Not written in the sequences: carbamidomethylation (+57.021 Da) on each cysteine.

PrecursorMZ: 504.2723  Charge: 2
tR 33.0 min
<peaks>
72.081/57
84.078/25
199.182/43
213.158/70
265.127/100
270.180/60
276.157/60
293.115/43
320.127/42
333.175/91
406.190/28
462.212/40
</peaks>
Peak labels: Imm-V at 72.081, int(VL) at 213.158, b3 at 270.180, y2 at 276.157, int(YE) at 293.115, y3 at 333.175, y4 at 462.212
Assignment: AVVLYEGEK, good, 95%
Mods: none
Chemical formula: C46H74N10O15
Error: -3.4 ppm
Bonds covered: 4 of 8
Precursor neutral mass: 1006.530 Da

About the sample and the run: Conditions of this sample: extract: tryptic peptide digest. The digestion used trypsin. The mass spectrometer was timsTOF HT.